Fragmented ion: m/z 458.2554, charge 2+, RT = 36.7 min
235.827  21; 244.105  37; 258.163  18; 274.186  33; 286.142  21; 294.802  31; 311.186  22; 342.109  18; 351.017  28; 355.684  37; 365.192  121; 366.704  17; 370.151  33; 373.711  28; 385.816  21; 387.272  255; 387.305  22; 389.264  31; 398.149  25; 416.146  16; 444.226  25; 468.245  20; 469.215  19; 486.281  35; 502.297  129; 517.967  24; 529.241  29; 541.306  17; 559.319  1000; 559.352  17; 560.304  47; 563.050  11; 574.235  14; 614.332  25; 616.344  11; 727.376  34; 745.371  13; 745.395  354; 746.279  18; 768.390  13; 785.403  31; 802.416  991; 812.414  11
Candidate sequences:
- LGWGDIVR | near certain, 99%
Monoisotopic mass: 914.4974 Da
Cleavages seen: 6 of 7
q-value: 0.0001
Protein's organism: Caulobacter vibrioides
Observed mass: 914.496 Da
Ions assigned:
mz,ion
274.186,y2
387.272,y3
502.297,y4
559.319,y5
745.395,y6
802.416,y7
529.241,b5
541.306,y5-H2O
727.376,y6-H2O
785.403,y7-NH3
286.142,internal GDI

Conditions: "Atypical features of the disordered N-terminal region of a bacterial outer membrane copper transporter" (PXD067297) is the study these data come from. In terms of species, the sample is from Caulobacter vibrioides NA1000. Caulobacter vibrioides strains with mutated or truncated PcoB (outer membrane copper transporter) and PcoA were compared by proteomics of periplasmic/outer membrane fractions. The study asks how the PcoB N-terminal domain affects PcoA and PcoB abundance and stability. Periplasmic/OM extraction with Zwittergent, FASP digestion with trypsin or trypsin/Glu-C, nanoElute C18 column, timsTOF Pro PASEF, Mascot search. Experimental condition: strain: NA1000; medium: PYE. Proteins were cut into peptides with trypsin. Note that the instrument was timsTOF Pro.